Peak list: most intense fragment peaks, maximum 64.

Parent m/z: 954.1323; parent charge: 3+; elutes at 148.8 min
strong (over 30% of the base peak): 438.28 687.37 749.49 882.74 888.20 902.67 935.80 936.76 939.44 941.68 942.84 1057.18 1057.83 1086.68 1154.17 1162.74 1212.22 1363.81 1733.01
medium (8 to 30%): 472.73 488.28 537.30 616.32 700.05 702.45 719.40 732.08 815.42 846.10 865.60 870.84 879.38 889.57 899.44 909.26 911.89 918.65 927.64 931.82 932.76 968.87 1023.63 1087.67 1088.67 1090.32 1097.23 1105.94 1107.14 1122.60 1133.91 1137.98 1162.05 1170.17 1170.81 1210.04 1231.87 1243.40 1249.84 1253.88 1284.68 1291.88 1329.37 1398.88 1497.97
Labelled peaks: 438.28 -> y4, 537.30 -> y5, 882.74 -> y8, 939.44 -> y9, 1086.68 -> y10, 1249.84 -> y11, 1363.81 -> y12, 732.08 -> y13²⁺, 846.10 -> y15²⁺, 902.67 -> y16²⁺, 1023.63 -> y18²⁺, 488.28 -> b4, 616.32 -> b5, 687.37 -> b6, 815.42 -> b7, 1057.83 -> b9, 1170.81 -> b10, 1284.68 -> b11, 1398.88 -> b12, 700.05 -> b12²⁺, 1497.97 -> b13, 749.49 -> b13²⁺, 888.20 -> b15²⁺, 1105.94 -> b19²⁺, 1162.74 -> b20²⁺, 1212.22 -> b21²⁺, 1329.37 -> b23²⁺, 865.60 -> y8-NH3, 1097.23 -> b19-H2O²⁺
Matches:
1) (+57.02)-ATEEQAQELLNNVNYFGTMLVYAGK, 0.55
2) ATEE(+57.02)QAQELLNNVNYFGTMLVYAGK, 0.05
3) ATE(+57.02)EQAQELLNNVNYFGTMLVYAGK, 0.05
Too few site-determining ions to place the modification firmly.
Neutral mass: 2859.375 Da

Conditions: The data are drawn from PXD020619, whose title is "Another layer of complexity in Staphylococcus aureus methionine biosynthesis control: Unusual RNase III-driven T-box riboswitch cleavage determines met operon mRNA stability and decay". Sample origin: Staphylococcus aureus subsp. aureus str. Newman. Recorded for this sample: strain: Newman; material: cells; medium: chemically defined medium without methionine; treatment: methionine addition after methionine deprivation; dose: 10 mM methionine; time: 60 min after methionine addition; method: Orbitrap Elite, label-free. Cleaved with trypsin. The spectra were recorded with CID fragmentation. Fragment masses are of low resolution, good to about 0.5 m/z.